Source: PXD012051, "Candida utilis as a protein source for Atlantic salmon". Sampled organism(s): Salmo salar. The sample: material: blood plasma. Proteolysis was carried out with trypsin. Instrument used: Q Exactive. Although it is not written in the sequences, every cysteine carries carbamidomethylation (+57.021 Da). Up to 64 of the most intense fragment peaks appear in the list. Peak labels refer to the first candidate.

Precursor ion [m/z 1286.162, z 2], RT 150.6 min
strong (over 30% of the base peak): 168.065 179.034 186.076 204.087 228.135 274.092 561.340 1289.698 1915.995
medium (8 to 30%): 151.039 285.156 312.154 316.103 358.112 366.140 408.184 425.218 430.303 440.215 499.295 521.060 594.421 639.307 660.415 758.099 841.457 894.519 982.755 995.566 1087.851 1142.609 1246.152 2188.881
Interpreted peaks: 430.303 [y4] | 561.340 [y5] | 660.415 [y6] | 894.519 [y8] | 995.566 [y9] | 1142.609 [y10] | 1289.698 [y11] | 228.135 [b2] | 285.156 [b3] | 425.218 [b5-H2O] | 639.307 [b7-H2O] | 312.154 [internal VDP] | 440.215 [internal PVDQ]
Sequence: VQGASVDPVDQSVFFTSFVMIGIK
Chance of being right: 0.90
Not ruled out: none
Intensity explained: 34%
Bond coverage: 9 of 23
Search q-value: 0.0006
Protein: Complement C5 isoform X1 (c5, A0A1S3PRG9)
Residues the ladder does not order: V1-Q2, A4-V13, S17-F18, I21-K24